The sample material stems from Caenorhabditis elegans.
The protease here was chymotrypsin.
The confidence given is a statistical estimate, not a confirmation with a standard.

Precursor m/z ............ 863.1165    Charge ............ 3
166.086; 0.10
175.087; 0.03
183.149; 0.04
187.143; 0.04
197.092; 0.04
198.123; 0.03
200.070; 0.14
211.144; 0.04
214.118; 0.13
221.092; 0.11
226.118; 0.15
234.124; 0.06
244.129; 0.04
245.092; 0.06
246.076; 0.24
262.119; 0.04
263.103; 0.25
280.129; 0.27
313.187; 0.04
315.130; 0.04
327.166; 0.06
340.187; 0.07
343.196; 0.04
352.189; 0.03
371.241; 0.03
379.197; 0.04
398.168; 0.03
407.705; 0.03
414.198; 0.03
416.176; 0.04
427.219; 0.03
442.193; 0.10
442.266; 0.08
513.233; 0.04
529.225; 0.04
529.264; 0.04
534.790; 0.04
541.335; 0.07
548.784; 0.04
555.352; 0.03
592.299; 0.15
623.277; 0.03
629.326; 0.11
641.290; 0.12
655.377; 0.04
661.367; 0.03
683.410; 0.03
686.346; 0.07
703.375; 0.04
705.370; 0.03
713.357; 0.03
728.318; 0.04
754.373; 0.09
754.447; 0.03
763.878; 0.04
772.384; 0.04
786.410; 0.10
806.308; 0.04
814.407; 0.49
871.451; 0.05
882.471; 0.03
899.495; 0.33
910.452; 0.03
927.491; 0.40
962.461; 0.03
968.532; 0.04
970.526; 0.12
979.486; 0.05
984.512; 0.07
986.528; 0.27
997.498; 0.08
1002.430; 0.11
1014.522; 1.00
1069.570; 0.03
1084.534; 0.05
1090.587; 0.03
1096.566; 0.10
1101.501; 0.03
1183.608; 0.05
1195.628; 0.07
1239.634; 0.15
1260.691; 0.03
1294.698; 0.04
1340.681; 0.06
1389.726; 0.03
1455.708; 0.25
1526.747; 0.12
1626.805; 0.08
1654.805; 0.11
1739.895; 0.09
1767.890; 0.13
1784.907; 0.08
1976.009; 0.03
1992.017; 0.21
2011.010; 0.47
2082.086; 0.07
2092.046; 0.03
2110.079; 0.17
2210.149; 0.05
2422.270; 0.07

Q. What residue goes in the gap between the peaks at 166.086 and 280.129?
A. The observed gap, 114.043, agrees with the residue mass of asparagine (N), 114.043.

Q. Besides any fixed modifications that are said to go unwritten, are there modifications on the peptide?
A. Nope.

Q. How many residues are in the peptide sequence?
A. 23 residues in total.

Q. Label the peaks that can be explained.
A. y1 +F 166.09 | y2 +N 280.13 | y3 +V 379.20 | b3 +TIR 371.24 | b5 +EE 629.33 | b6 +G 686.35 | b7 +Q 814.41 | b7++ 407.71 | b8 +I 927.49 | b9 +S 1014.52 | b11 +PQ 1239.63 | b12 +T 1340.68 | b13 +D 1455.71 | b14 +A 1526.75 | b14++ 763.88 | b15 +Q 1654.81 | b16 +L 1767.89 | b18 +KD 2011.01 | b19 +V 2110.08 | b22 +VVN 2422.27 | y2-H2O 262.12 | y2-NH3 263.10 | b9-NH3 997.50 | b20-NH3++ 1096.57 | a2 187.14 | a7 786.41 | a8 899.50 | a9 986.53 | a15 1626.81 | a16 1739.90 | a19 2082.09 | internal PQ-CO 198.12 | internal VN 214.12 | internal PQ 226.12 | internal KD 244.13 | internal AQL 313.19 | internal EGQ 315.13 | internal PQT 327.17 | internal KDV 343.20 | internal SPQT 414.20 | internal QTDA 416.18 | internal PQTD 442.19 | internal KDVV 442.27 | internal PQTDA 513.23 | internal PQTDAQ 641.29

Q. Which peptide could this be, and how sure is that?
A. TIREEGQISPQTDAQLKDVVVNF
Assignment confidence: almost certain

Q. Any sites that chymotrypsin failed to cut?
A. The chain stayed uncut after L16, which makes 1.

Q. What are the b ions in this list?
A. b3, b5, b6, b7, b8, b9, b11, b12, b13, b14, b15, b16, b18, b19 and b22.

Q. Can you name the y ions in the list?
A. y1, y2 and y3.